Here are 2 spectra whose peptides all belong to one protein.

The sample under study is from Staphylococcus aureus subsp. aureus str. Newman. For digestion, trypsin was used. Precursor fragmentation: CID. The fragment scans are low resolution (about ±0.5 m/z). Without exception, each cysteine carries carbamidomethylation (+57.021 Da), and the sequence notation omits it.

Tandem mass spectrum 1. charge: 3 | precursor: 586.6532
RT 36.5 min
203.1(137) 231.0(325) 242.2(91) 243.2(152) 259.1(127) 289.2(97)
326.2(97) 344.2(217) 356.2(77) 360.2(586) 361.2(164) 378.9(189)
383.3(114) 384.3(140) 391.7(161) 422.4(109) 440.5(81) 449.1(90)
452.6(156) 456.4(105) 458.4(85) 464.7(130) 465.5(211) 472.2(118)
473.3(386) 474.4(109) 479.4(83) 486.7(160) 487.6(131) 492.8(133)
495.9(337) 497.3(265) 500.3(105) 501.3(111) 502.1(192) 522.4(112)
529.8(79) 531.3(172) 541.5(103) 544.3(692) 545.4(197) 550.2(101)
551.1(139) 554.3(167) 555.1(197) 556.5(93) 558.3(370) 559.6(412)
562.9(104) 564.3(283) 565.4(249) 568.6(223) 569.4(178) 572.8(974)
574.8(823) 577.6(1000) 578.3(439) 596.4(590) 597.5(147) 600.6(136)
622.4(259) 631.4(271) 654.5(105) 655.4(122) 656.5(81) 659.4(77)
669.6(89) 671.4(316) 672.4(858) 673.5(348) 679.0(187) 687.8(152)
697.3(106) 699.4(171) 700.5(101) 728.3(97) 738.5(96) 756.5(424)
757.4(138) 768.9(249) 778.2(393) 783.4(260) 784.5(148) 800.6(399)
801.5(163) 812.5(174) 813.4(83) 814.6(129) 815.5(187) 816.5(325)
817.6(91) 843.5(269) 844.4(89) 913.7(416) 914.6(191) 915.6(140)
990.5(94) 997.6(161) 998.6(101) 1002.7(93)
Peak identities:
558.3: y6
659.4: y7 +T
756.5: y8 +P
843.5: y9 +S
422.4: y9²⁺
990.5: y10 +M[+15.9949]
495.9: y10²⁺
531.3: y11²⁺ +A
631.4: y13²⁺ +VT
687.8: y14²⁺ +L
384.3: b4
497.3: b5 +L
596.4: b6 +V
458.4: b9²⁺ +TAM[+15.9949]
778.2: b16²⁺
356.2: a4
597.5: b6 M+1
757.4: y8 M+1
844.4: y9 M+1
Interpretation: GKVVLVTAM[+15.9949]SPTPAGEGK
Estimated confidence: high
Lower-ranked matches: none in contention

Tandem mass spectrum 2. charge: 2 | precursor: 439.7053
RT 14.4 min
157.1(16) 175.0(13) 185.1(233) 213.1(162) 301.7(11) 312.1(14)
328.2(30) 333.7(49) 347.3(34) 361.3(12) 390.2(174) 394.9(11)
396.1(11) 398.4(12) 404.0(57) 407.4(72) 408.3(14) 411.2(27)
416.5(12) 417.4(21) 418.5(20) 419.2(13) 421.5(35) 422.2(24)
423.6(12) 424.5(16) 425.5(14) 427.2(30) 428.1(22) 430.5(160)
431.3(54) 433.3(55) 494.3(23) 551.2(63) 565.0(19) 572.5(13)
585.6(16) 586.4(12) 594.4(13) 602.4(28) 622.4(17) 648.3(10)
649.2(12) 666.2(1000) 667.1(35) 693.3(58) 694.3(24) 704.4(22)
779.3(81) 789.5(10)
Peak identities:
551.2: y4
666.2: y5 +D
333.7: y5²⁺
779.3: y6 +L
390.2: y6²⁺
213.1: b2 +VL
328.2: b3 +D
704.4: b6 +M[+15.9949]ND
185.1: a2
430.5: precursor-H2O²⁺
667.1: y5 M+1
Interpretation: VLDM[+15.9949]NDR
Estimated confidence: high
Lower-ranked matches: none in contention

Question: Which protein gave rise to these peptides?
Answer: Formate--tetrahydrofolate ligase (fhs, A6QHR5).

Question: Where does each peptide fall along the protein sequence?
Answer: GKVVLVTAMSPTPAGEGK (54-71), VLDMNDR (166-172).

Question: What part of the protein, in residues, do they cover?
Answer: 25 of 555 amino acid residues (5%).